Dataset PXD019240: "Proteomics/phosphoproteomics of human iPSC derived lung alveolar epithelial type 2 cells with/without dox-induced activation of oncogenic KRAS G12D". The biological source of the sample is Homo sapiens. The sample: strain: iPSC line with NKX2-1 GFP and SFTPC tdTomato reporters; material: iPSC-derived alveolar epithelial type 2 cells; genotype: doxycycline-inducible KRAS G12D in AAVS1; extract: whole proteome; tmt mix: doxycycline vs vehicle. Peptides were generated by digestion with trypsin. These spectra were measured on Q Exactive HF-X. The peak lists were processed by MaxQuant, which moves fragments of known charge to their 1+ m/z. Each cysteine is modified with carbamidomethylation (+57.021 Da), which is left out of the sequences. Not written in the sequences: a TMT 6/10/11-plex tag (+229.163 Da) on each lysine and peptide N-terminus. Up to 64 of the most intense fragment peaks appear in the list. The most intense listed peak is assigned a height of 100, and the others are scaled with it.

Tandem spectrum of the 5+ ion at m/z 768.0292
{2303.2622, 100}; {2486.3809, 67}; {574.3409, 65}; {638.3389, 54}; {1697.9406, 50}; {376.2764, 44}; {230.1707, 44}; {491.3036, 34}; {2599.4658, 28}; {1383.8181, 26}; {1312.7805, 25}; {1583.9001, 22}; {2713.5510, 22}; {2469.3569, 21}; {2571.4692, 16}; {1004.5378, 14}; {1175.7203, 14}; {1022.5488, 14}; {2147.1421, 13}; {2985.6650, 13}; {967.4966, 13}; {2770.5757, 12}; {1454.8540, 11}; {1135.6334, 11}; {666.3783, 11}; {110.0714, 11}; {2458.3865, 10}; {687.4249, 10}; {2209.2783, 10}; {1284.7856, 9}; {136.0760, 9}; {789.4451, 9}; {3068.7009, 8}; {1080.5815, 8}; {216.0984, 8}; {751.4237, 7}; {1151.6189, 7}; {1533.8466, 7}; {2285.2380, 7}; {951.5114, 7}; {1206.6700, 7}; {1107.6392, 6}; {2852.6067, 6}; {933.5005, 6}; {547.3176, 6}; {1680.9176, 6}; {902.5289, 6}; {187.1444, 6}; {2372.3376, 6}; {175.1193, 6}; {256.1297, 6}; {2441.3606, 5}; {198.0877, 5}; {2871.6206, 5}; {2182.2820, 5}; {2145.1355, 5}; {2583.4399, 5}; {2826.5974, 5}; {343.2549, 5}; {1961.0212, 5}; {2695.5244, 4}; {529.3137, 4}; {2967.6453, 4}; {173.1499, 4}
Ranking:
1) TTWVTKHAAENPGKYNILGTNTIM[Oxidation]DK (99%)
Modified residues: oxidation on M24
Molecular formula: C160[13C]16H283N39[15N]4O49S
Calculated mass: 3835.1114 Da
Precursor error: -0.5 ppm
Matched intensity: 66%
Bonds covered: 15 of 25
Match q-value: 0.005
Protein match: Heterogeneous nuclear ribonucleoprotein U (HNRNPU, Q00839)
Protein's organism: Homo sapiens
Precursor neutral mass: 3835.110 Da
Residues whose order the peaks leave open: T1-T2, W3-K6, P12-K14, L18-T22
Ions assigned:
immonium H 110.07
immonium Y 136.08
int. TN-H2O 198.09
int. TN 216.10
tag ion 230.17
y1 376.28
y2 491.30
y3-CH4SO 574.34
y3 638.34
y4-CH4SO 687.42
y4 751.42
int. PGKYN 789.45
int. PGKYNI 902.53
y24+++ 1135.63
b6 1175.72
a7 1284.79
b7 1312.78
b8 1383.82
b9 1454.85
b10 1583.90
b11-NH3 1680.92
b11 1697.94
b14 2209.28
b15 2372.34
a16 2458.39
b16-NH3 2469.36
b16 2486.38
a17 2571.47
b17 2599.47
b18-NH3 2695.52
b20-H2O 2852.61
b21-NH3 2967.65
b22-NH3 3068.70